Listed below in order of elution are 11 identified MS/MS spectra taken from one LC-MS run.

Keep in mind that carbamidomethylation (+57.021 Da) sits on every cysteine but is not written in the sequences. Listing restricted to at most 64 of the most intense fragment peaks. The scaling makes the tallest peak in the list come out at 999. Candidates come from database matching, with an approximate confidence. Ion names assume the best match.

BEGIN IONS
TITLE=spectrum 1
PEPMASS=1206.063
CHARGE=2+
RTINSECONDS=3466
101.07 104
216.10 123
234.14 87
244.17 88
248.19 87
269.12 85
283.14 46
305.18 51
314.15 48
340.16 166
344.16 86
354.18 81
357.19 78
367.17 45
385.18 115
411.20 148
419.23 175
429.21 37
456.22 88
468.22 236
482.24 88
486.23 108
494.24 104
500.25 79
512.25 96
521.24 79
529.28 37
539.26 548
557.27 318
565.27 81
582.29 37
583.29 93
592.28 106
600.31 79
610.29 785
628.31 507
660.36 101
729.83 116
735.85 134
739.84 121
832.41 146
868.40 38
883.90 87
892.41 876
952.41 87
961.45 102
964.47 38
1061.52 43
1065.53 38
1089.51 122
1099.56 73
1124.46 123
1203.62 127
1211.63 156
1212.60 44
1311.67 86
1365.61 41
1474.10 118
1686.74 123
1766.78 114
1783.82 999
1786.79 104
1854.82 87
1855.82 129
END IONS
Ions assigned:
  234.14 y2
  305.18 y3
  419.23 y4
  660.36 y6
  832.41 y8
  961.45 y9
  1089.51 y11
  1783.82 y18
  892.41 y18++
  314.15 b5
  385.18 b6
  486.23 b7
  557.27 b8
  628.31 b9
  1766.78 y18-NH3
  883.90 y18-NH3++
  367.17 b6-H2O
  468.22 b7-H2O
  539.26 b8-H2O
  610.29 b9-H2O
  101.07 a2
  357.19 a6
  529.28 a8
  600.31 a9
Leading candidate: AGAGGATAAPPSGNQNGAEGDQINASK [0.99]
Calculated monoisotopic mass: 2410.1109 Da | Share of listed intensity explained: 62%

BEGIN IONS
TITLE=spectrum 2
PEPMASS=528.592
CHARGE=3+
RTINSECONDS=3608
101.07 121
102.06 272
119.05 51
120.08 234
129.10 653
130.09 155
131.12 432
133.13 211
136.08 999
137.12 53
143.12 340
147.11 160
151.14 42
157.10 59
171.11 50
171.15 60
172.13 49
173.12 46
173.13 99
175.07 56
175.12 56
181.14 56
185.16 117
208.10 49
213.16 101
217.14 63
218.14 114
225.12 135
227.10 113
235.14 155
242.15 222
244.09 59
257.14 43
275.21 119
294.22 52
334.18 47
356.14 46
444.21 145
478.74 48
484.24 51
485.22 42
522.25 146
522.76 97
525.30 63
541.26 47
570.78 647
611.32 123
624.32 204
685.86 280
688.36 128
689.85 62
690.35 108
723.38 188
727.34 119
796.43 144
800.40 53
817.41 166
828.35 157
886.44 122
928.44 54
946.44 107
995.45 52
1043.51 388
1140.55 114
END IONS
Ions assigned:
  147.11 y1
  275.21 y2
  525.30 y4
  688.36 y5
  817.41 y6
  946.44 y7
  1043.51 y8
  522.25 y8++
  1140.55 y9
  570.78 y9++
  242.15 b2
  444.21 b4
  541.26 b5
  129.10 y1-H2O
  130.09 y1-NH3
  928.44 y7-H2O
  727.34 y12-NH3++
  225.12 b2-NH3
  227.10 int PE
  244.09 int QD
  356.14 int PEE
  101.07 Q immonium
  102.06 E immonium
  136.08 Y immonium
Leading candidate: LQDSPPEEYSYKK [0.99]
Calculated monoisotopic mass: 1582.7515 Da | Share of listed intensity explained: 54%

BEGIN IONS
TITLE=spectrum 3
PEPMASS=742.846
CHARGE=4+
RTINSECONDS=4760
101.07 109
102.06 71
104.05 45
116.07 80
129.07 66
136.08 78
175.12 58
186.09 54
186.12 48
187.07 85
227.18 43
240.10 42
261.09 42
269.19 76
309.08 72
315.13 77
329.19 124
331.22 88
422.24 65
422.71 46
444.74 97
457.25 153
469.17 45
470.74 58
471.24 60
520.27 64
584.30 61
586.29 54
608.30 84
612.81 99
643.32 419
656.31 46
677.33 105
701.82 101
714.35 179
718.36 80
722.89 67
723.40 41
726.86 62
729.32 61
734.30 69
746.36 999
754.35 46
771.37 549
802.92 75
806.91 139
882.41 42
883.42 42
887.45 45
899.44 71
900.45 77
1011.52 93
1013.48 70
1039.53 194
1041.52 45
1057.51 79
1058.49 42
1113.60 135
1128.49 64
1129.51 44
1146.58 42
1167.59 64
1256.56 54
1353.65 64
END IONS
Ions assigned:
  116.07 y1
  329.19 y3
  457.25 y4
  586.29 y5
  643.32 y6
  714.35 y7
  771.37 y8
  899.44 y9
  1013.48 y10
  1128.49 y11
  1256.56 y13
  746.36 b6
  470.74 b8++
  1039.53 b9
  520.27 b9++
  1167.59 b10
  584.30 b10++
  612.81 b11++
  1353.65 b12
  677.33 b12++
  726.86 b13++
  754.35 y8-NH3
  882.41 y9-NH3
  729.32 b6-NH3
  718.36 b13-NH3++
  129.07 int GA
  186.09 int QG
  187.07 int GE
  261.09 int ME
  315.13 int QGE
  422.24 int PPVQ
  608.30 int PPVQGE
  101.07 Q immonium
  102.06 E immonium
  104.05 M immonium
  136.08 Y immonium
  471.24 b8++ 13C
Leading candidate: RPQYSNPPVQGEVMEGADNQGAGEQGRP [0.99]
Calculated monoisotopic mass: 2967.3529 Da | Share of listed intensity explained: 72%

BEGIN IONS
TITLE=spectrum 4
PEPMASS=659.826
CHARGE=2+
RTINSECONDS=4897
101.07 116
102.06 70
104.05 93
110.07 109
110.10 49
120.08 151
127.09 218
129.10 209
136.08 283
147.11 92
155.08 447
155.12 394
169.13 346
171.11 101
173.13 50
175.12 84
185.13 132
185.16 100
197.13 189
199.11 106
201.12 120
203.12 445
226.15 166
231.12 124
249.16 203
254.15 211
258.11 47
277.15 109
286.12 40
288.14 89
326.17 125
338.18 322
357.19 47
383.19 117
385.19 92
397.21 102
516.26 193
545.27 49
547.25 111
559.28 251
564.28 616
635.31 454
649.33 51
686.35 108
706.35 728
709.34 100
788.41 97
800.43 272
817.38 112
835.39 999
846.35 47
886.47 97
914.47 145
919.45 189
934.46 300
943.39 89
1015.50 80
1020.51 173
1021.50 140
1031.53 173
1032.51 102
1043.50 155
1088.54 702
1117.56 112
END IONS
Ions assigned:
  175.12 y1
  338.18 y2
  564.28 y4
  635.31 y5
  706.35 y6
  835.39 y7
  934.46 y8
  516.26 y9++
  1088.54 y10
  231.12 b2
  288.14 b3
  385.19 b4
  547.25 y4-NH3
  817.38 y7-H2O
  203.12 a2
  357.19 a4
  127.09 int GP-CO
  155.08 int GP
  169.13 int PV-CO
  197.13 int PV
  254.15 int GPV
  286.12 int MGP
  326.17 int PVE
  383.19 int GPVE
  397.21 int PVEA
  102.06 E immonium
  104.05 M immonium
  136.08 Y immonium
Leading candidate: VMGPVEAAPEYR [0.99]
Calculated monoisotopic mass: 1317.6387 Da | Share of listed intensity explained: 62%

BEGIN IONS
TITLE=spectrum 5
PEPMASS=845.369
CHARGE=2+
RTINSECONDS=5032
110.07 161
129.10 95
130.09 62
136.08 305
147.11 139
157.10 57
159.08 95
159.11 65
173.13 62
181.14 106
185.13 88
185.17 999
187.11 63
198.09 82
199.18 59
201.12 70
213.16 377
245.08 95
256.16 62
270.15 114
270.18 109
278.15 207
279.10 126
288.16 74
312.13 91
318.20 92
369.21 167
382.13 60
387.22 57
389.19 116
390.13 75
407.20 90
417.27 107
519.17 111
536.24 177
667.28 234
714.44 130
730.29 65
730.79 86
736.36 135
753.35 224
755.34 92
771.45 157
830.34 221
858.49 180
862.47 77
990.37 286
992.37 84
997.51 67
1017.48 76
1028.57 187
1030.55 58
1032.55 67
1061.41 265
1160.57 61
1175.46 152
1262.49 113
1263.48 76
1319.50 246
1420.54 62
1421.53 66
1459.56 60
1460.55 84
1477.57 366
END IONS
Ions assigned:
  147.11 y1
  278.15 y2
  407.20 y3
  536.24 y4
  667.28 y5
  830.34 y6
  990.37 y7
  1061.41 y8
  1175.46 y9
  1262.49 y10
  1319.50 y11
  1420.54 y12
  1477.57 y13
  213.16 b2
  270.18 b3
  129.10 y1-H2O
  130.09 y1-NH3
  389.19 y3-H2O
  1459.56 y13-H2O
  1460.55 y13-NH3
  730.29 y13-H2O++
  730.79 y13-NH3++
  185.17 a2
  157.10 int VG
  159.08 int GT
  390.13 int MEE
  136.08 Y immonium
  1421.53 y12 13C
Leading candidate: IVGTGSNACYMEEMK [0.99]
Calculated monoisotopic mass: 1688.7208 Da | Share of listed intensity explained: 59%

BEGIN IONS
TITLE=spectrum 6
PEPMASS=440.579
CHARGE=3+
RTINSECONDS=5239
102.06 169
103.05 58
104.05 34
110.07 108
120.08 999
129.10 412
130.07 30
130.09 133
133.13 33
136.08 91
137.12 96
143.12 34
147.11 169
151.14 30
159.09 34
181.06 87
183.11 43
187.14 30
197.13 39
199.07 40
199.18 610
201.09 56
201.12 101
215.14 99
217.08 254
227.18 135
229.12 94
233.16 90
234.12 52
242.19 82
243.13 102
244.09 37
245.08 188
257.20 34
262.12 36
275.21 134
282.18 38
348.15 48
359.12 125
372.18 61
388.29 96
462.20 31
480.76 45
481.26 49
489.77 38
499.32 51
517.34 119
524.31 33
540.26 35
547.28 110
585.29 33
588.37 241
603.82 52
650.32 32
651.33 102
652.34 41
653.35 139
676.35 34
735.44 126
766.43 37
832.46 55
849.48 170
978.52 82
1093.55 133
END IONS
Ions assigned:
  147.11 y1
  275.21 y2
  388.29 y3
  517.34 y4
  588.37 y5
  735.44 y6
  849.48 y7
  978.52 y8
  489.77 y8++
  1093.55 y9
  547.28 y9++
  603.82 y10++
  227.18 b2
  585.29 b5
  129.10 y1-H2O
  130.09 y1-NH3
  257.20 y2-H2O
  499.32 y4-H2O
  832.46 y7-NH3
  480.76 y8-H2O++
  199.18 a2
  201.09 int AE
  201.12 int ID-CO
  215.14 int EL-CO
  217.08 int DE-CO
  229.12 int ID
  234.12 int NF-CO
  242.19 int LK
  243.13 int EL
  244.09 int EN
  245.08 int DE
  262.12 int NF
  348.15 int FAE
  359.12 int DEN
  462.20 int ENFA
  102.06 E immonium
  120.08 F immonium
  481.26 y8-H2O++ 13C
Leading candidate: IIDENFAELKK [0.99]
Calculated monoisotopic mass: 1318.7133 Da | Share of listed intensity explained: 79%

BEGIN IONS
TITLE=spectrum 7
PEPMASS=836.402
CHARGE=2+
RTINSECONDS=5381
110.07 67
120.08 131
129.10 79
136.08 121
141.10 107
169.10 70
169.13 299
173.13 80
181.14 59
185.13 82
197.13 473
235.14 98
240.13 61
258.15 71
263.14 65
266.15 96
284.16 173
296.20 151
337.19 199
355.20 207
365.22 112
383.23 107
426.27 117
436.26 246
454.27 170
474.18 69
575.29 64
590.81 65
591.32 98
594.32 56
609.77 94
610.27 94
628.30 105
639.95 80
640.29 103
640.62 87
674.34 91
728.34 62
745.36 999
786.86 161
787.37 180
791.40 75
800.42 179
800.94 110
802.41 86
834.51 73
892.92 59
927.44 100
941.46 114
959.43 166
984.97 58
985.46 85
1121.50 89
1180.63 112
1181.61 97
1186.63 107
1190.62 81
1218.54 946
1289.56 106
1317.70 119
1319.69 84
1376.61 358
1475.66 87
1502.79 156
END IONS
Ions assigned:
  745.36 y6
  1121.50 y10
  1218.54 y11
  609.77 y11++
  1289.56 y12
  1376.61 y13
  1475.66 y14
  786.86 y15++
  197.13 b2
  296.20 b3
  383.23 b4
  454.27 b5
  927.44 b10
  728.34 y6-NH3
  365.22 b4-H2O
  436.26 b5-H2O
  169.13 a2
  426.27 a5
  141.10 int AP-CO
  169.10 int AP
  240.13 int VSA-H2O
  258.15 int VSA
  266.15 int PVS-H2O
  284.16 int PVS
  355.20 int PVSA
  474.18 int PSSSD
  610.27 y11++ 13C
  787.37 y15++ 13C
Leading candidate: VPVSAPSSSDPWTGRE [0.90]
Calculated monoisotopic mass: 1670.7900 Da | Share of listed intensity explained: 62%

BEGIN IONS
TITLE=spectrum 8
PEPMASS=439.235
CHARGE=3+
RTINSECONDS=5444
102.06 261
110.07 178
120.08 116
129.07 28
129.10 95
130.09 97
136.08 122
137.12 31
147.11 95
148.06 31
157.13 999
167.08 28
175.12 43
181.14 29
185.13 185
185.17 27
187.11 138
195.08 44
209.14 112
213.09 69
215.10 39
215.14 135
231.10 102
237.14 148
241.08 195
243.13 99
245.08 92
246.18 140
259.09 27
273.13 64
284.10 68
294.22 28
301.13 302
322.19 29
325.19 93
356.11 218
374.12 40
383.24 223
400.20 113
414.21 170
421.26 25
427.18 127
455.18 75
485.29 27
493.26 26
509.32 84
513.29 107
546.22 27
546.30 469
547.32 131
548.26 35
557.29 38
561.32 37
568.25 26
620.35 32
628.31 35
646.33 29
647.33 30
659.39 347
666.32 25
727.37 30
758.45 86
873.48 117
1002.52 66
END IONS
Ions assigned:
  147.11 y1
  246.18 y2
  383.24 y3
  546.30 y4
  659.39 y5
  758.45 y6
  873.48 y7
  1002.52 y8
  185.13 b2
  129.10 y1-H2O
  130.09 y1-NH3
  557.29 y9-H2O++
  157.13 a2
  187.11 int DV-CO
  209.14 int HV-CO
  215.10 int DV
  215.14 int LE-CO
  231.10 int EE-CO
  237.14 int HV
  241.08 int EE-H2O
  243.13 int LE
  245.08 int ED
  259.09 int EE
  273.13 int YH-CO
  301.13 int YH
  356.11 int EED-H2O
  374.12 int EED
  400.20 int YHV
  414.21 int IYH
  102.06 E immonium
  110.07 H immonium
  136.08 Y immonium
Leading candidate: ALEEDVIYHVK [0.99]
Calculated monoisotopic mass: 1314.6820 Da | Share of listed intensity explained: 78%

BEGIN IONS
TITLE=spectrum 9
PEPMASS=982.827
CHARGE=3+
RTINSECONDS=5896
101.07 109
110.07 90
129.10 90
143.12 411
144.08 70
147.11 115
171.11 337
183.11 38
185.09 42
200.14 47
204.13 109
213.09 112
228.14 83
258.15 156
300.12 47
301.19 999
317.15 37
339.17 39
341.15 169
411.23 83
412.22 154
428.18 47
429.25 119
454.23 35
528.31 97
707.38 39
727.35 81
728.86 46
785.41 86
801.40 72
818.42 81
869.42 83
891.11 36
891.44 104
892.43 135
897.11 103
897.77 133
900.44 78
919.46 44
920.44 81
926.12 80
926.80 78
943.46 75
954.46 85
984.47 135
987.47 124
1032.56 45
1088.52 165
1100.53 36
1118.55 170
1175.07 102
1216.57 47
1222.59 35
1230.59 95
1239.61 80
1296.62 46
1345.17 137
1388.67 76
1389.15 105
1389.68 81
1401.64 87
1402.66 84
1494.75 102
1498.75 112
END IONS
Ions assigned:
  147.11 y1
  204.13 y2
  301.19 y3
  429.25 y4
  528.31 y5
  785.41 y7
  900.44 y8
  987.47 y9
  1088.52 y10
  1216.57 y11
  1401.64 y13
  954.46 y17++
  1118.55 y20++
  1296.62 y23++
  1345.17 y24++
  897.11 y24+++
  1388.67 y25++
  926.12 y25+++
  171.11 b2
  258.15 b3
  129.10 y1-H2O
  411.23 y4-H2O
  412.22 y4-NH3
  1230.59 y22-NH3++
  143.12 a2
  185.09 int SP
  200.14 int QV-CO
  213.09 int PD
  228.14 int QV
  300.12 int SPD
  317.15 int QTS
  341.15 int PDQ
  428.18 int SPDQ
  454.23 int PDQL
  101.07 Q immonium
  110.07 H immonium
Leading candidate: AVSPDQLTQVHLQQGQQTSDQEVQPGK [0.99]
Calculated monoisotopic mass: 2945.4479 Da | Share of listed intensity explained: 69%

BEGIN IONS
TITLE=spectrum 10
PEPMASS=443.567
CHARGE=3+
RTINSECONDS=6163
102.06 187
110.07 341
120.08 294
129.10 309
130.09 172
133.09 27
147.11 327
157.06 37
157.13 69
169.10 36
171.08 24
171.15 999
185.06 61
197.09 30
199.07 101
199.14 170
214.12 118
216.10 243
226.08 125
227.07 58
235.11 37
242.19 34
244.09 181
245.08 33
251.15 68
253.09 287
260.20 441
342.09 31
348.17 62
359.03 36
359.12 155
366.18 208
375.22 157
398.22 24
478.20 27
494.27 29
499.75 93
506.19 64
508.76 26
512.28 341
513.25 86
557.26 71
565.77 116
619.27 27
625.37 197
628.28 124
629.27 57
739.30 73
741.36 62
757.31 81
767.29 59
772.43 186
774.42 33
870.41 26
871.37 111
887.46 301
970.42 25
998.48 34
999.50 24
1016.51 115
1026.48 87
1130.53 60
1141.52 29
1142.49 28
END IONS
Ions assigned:
  147.11 y1
  260.20 y2
  375.22 y3
  512.28 y4
  625.37 y5
  772.43 y6
  887.46 y7
  1016.51 y8
  508.76 y8++
  565.77 y9++
  199.14 b2
  557.26 b5
  129.10 y1-H2O
  130.09 y1-NH3
  242.19 y2-H2O
  494.27 y4-H2O
  499.75 y8-H2O++
  171.15 a2
  214.12 int VN
  216.10 int NE-CO
  226.08 int NE-H2O
  227.07 int ED-H2O
  244.09 int NE
  245.08 int ED
  251.15 int LH
  253.09 int HD
  359.12 int NED
  366.18 int LHD
  398.22 int FLH
  506.19 int NEDF
  513.25 int DFLH
  102.06 E immonium
  110.07 H immonium
  120.08 F immonium
Leading candidate: VVNEDFLHDLK [0.99]
Calculated monoisotopic mass: 1327.6772 Da | Share of listed intensity explained: 81%

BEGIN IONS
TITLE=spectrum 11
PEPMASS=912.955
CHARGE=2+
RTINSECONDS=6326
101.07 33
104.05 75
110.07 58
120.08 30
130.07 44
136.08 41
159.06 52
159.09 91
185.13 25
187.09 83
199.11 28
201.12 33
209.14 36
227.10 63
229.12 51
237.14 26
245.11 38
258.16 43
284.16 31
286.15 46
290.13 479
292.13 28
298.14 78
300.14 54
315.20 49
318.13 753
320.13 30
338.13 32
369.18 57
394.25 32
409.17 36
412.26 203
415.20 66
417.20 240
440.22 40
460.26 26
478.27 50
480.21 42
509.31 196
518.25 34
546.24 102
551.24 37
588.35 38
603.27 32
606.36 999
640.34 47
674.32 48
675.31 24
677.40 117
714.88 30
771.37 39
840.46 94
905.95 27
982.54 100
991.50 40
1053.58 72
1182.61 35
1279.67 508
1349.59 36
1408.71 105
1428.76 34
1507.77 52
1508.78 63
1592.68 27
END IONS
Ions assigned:
  315.20 y3
  412.26 y4
  509.31 y5
  606.36 y6
  677.40 y7
  840.46 y8
  982.54 y10
  1053.58 y11
  1182.61 y12
  1279.67 y13
  640.34 y13++
  1408.71 y14
  1507.77 y15
  318.13 b2
  417.20 b3
  546.24 b4
  201.12 y2-NH3
  394.25 y4-H2O
  290.13 a2
  518.25 a4
  199.11 int EP-CO
  227.10 int EP
  229.12 int VE
  258.16 int WV-CO
  286.15 int WV
  298.14 int PEA
  369.18 int PEAA
  415.20 int WVE
  440.22 int PEAAA
  460.26 int PPPPA
  603.27 int PEAAAY
  104.05 M immonium
  136.08 Y immonium
  159.09 W immonium
  1508.78 y15 13C
Leading candidate: MWVEPEAAAYAPPPPAK [0.99]
Calculated monoisotopic mass: 1823.8916 Da | Share of listed intensity explained: 82%

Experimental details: The sample was sourced from Homo sapiens. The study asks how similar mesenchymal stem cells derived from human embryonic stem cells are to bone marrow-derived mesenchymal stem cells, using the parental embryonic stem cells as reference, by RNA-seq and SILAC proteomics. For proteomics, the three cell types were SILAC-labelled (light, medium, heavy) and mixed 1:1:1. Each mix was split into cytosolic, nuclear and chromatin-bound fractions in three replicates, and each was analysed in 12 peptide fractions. The sample: material: cultured cells; method: SILAC triplex (light, medium, heavy), Q Exactive HCD DDA; mixed cell types: embryonic stem cells, embryonic stem cell-derived MSC, bone marrow-derived MSC; extract: chromatin-bound protein fraction; fraction: 2. Fragmentation method: HCD.